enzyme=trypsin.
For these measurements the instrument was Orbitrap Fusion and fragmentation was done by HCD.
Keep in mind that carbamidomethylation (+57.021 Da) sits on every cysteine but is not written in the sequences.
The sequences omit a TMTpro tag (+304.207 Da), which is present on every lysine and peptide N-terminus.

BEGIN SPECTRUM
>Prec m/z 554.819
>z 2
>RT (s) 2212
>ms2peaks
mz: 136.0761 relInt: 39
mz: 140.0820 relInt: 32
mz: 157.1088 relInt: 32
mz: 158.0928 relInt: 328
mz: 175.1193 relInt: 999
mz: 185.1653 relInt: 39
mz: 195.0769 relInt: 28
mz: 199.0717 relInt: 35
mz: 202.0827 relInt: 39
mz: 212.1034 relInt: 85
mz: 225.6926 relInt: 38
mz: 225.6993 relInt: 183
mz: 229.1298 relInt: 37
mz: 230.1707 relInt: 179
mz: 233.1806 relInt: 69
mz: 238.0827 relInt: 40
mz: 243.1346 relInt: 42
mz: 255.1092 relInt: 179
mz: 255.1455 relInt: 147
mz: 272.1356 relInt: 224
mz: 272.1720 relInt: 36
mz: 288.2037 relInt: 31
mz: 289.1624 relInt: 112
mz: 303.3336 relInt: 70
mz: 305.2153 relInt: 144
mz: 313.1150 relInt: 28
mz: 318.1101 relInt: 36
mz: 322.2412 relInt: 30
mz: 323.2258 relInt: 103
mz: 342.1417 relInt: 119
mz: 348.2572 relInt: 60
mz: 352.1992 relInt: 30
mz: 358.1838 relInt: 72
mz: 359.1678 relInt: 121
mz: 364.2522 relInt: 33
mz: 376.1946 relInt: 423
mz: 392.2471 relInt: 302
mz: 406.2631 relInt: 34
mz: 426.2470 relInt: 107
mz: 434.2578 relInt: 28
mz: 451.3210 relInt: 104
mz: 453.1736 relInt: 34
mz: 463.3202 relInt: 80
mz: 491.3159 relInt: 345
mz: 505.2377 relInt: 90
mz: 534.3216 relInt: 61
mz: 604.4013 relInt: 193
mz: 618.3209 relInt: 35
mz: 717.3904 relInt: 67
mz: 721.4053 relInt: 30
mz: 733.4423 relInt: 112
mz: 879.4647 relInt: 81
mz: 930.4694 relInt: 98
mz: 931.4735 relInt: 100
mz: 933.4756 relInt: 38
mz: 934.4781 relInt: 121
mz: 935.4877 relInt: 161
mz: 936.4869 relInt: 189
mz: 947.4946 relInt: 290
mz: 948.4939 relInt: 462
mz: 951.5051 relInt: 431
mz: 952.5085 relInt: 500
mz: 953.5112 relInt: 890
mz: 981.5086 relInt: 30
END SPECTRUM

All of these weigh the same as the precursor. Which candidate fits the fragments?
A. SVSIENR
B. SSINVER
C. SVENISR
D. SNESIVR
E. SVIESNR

SVIESNR, option E. Matched b and y ions: 6 for A, 3 for B, 5 for C, 3 for D and 10 for E.

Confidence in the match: very high, 99%
Peak annotations:
ion	m/z
y1-H2O	157.1088
y1-NH3	158.0928
y1	175.1193
y2-NH3	272.1356
y2	289.1624
tag ion	305.2153
y3-H2O	358.1838
y3-NH3	359.1678
a1	364.2522
y3	376.1946
b1	392.2471
a2	463.3202
b2	491.3159
y4	505.2377
b3	604.4013
y5	618.3209
y6	717.3904
b4	733.4423